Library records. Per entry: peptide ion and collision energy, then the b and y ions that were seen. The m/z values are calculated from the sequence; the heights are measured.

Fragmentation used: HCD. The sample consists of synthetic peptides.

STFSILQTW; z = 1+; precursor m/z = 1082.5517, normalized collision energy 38
189.087	100 "b2"
205.097	45 "y1"
306.145	44 "y2"
336.155	47 "b3"
423.187	58 "b4"
434.203	2 "y3"
536.271	7 "b5"
649.356	2 "b6"

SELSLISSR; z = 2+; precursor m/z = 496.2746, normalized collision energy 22
175.119	2 "y1"
217.082	100 "b2"
262.151	6 "y2"
288.179	2 "y5++"
330.166	31 "b3"
349.183	36 "y3"
388.237	24 "y7++"
417.198	17 "b4"
452.759	2 "y8++"
462.267	60 "y4"
530.282	11 "b5"
575.351	35 "y5"
643.366	6 "b6"
662.383	92 "y6"
730.398	2 "b7"
775.467	85 "y7"

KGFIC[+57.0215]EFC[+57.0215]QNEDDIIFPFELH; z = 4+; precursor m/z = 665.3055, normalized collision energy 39
156.077	100 "y1"
269.161	16 "y2"
321.666	13 "y5++"
333.192	2 "b3"
395.200	3 "y6++"
398.203	5 "y3"
446.276	5 "b4"
545.272	6 "y4"
606.307	5 "b5"
642.325	19 "y5"
642.779	2 "b10++"
735.349	7 "b6"
789.393	6 "y6"
882.418	9 "b7"
902.477	5 "y7"
1015.561	3 "y8"
1042.448	4 "b8"
1170.507	2 "b9"

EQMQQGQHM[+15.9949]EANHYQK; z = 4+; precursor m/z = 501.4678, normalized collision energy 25
147.113	2 "y1"
258.108	8 "b2"
275.171	1 "y2"
288.150	1 "y4++"
380.690	1 "y6++"
391.842	2 "y9+++"
438.235	6 "y3"
453.535	66 "y11+++"
484.206	6 "b8++"
496.221	42 "y12+++"
538.907	35 "y13+++"
582.588	100 "y14+++"
587.259	10 "y9++"
679.799	13 "y11++"
743.828	12 "y12++"
760.374	2 "y6"
807.858	4 "y13++"

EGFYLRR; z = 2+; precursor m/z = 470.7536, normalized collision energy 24
175.119	30 "y1"
187.071	6 "b2"
304.187	4 "y4++"
331.220	3 "y2"
334.140	5 "b3"
377.722	7 "y5++"
406.232	100 "y6++"
444.304	4 "y3"
497.203	1 "b4"
607.367	5 "y4"
610.287	1 "b5"
754.436	1 "y5"
766.388	22 "b6"
811.457	1 "y6"

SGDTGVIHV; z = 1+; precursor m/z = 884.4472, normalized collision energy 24
255.145	100 "y2"
368.229	52 "y3"
467.298	4 "y4"
517.225	36 "b6"
524.319	9 "y5"
625.367	47 "y6"
630.309	46 "b7"
767.368	98 "b8"

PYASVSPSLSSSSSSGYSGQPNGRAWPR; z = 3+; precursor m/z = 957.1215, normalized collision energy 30
175.119	11 "y1"
261.123	47 "b2"
272.172	12 "y2"
332.160	32 "b3"
419.193	20 "b4"
810.387	11 "y15++"
853.903	7 "y16++"
897.419	10 "y17++"
984.451	11 "y19++"
1084.509	9 "y21++"
1133.036	100 "y22++"
1176.552	65 "y23++"
1226.086	18 "y24++"
1269.602	23 "y25++"
1305.121	34 "y26++"
1386.652	11 "y27++"

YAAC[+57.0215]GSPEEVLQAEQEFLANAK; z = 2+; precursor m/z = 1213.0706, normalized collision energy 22
218.150	27 "y2"
332.193	100 "y3"
403.230	68 "y4"
516.314	40 "y5"
610.229	78 "b6"
836.324	30 "b8"
1064.435	64 "b10"
1096.020	40 "y20++"
1120.563	90 "y10"
1177.519	46 "b11"
1248.622	71 "y11"
1305.578	49 "b12"
1361.706	84 "y12"
1376.615	30 "b13"
1460.774	56 "y13"
1815.912	42 "y16"

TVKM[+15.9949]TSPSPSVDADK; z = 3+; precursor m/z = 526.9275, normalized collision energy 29
147.113	7 "y1"
201.123	20 "b2"
332.670	11 "b6++"
333.177	9 "y3"
366.182	74 "y7++"
381.197	4 "b7++"
424.713	14 "b8++"
448.204	8 "y4"
458.225	32 "y9++"
547.272	8 "y5"
577.301	4 "b5"
634.304	22 "y6"
664.333	27 "b6"
689.830	21 "y13++"
731.357	100 "y7"
818.389	14 "y8"
848.418	9 "b8"
915.442	41 "y9"

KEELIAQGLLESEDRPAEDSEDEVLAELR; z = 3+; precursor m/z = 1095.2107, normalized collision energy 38
175.119	70 "y1"
258.145	33 "b2"
288.203	100 "y2"
387.187	24 "b3"
500.271	23 "b4"
613.356	20 "b5"
829.478	46 "y7"
864.924	69 "y15++"
922.437	15 "y16++"
944.505	17 "y8"
1030.474	37 "y18++"
1160.579	37 "y10"
1236.590	40 "y22++"
1292.599	32 "b23++"
1336.138	66 "y24++"
1392.680	32 "y25++"